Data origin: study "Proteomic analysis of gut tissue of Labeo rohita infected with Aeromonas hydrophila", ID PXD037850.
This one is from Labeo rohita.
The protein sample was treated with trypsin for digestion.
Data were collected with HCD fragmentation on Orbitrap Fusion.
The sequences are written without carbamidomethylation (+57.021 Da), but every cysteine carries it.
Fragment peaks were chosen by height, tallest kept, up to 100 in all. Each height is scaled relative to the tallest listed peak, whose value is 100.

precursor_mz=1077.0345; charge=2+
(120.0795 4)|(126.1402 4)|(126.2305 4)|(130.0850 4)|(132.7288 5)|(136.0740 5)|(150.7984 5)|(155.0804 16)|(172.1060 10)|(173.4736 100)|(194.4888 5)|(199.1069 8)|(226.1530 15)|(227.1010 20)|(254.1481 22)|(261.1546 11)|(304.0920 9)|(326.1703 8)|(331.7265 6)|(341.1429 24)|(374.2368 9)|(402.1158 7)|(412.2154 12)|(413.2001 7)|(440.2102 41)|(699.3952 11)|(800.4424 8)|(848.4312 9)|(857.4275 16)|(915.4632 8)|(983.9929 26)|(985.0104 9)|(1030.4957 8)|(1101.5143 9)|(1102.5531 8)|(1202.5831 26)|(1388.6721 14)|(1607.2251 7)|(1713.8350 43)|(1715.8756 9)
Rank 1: ADPGVPEVSVTADDTPEVLNK - 0.99
Modifications: none
Elemental formula: C92H149N23O36
Calculated mass: 2152.0536 Da
Error: +0.4 ppm
Matched intensity: 60%
Precursor neutral mass: 2152.054 Da
Order not shown by the fragments: A1-D2, P3-G4, P6-V8, S9-V10, T11-A12, P16-V18, N20-K21
Assignments: 130.09 -> y1-NH3, 155.08 -> internal PG, 199.11 -> internal TP, 227.10 -> internal PE, 254.15 -> internal PGV, 261.15 -> y2, 326.17 -> internal VPE, 341.14 -> b4, 374.24 -> y3, 412.22 -> a5, 413.20 -> internal PEVS, 440.21 -> b5, 699.40 -> y6, 800.44 -> y7, 857.43 -> y16^2+, 915.46 -> y8, 983.99 -> y19^2+, 1030.50 -> y9, 1202.58 -> y11, 1388.67 -> y13, 1713.84 -> y16